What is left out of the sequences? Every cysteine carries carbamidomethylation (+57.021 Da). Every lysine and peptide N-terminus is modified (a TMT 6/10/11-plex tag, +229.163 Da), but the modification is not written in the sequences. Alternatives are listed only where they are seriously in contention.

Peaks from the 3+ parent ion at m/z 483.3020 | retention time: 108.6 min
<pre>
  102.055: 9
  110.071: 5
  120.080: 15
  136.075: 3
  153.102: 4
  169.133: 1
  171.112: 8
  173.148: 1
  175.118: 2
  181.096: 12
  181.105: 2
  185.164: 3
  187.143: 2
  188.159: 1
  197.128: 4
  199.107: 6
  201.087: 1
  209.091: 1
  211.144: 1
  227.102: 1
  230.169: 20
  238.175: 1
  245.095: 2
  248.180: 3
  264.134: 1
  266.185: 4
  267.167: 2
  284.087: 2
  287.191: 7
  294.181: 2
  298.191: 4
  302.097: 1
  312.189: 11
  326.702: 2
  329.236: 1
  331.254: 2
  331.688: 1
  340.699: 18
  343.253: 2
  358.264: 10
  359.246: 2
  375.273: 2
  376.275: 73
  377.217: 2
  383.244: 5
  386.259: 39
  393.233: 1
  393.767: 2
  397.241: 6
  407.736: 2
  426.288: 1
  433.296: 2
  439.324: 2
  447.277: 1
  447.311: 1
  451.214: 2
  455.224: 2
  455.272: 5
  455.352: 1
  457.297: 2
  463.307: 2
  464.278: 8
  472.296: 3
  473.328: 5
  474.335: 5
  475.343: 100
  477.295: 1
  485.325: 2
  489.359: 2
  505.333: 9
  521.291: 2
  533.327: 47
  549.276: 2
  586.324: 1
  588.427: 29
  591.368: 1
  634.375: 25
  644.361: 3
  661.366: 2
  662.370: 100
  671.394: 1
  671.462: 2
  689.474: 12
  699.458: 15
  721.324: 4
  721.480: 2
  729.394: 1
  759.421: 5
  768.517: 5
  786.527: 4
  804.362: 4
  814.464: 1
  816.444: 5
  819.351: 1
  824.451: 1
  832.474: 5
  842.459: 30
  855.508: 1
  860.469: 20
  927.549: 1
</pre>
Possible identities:
  GVFEPTIVK (0.99)
Cleavages seen: 8 of 8; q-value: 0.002; Protein: T-complex protein 1 subunit alpha (TCP1, A0ABI7Z4U7); Species: Felis catus; Neutral mass: 1446.884 Da
Peaks accounted for: 102.055: immonium E; 120.080: immonium F; 171.112: int PT-CO; 181.096: int PT-H2O; 199.107: int PT; 209.091: int EP-H2O; 227.102: int EP; 230.169: cleaved tag; 238.175: y2++; 287.191: b1; 294.181: int PTI-H2O; 312.189: int PTI; 358.264: a2; 359.246: y1-NH3; 376.275: y1; 386.259: b2; 393.767: y5++; 475.343: y2; 477.295: precursor-H2O+++; 505.333: a3; 533.327: b3; 588.427: y3; 634.375: a4; 644.361: b4-H2O; 662.370: b4; 671.462: y4-H2O; 689.474: y4; 759.421: b5; 768.517: y5-H2O; 786.527: y5; 832.474: a6; 842.459: b6-H2O; 860.469: b6

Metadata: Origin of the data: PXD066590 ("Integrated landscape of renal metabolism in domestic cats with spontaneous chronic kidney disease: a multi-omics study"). Sample species: Felis catus. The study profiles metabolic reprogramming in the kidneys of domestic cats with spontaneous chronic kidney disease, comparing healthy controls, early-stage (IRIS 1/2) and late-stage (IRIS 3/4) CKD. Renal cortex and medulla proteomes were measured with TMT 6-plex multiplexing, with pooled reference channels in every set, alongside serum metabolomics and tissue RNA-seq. The protease used was trypsin. The instrument in this experiment was Orbitrap Fusion Lumos.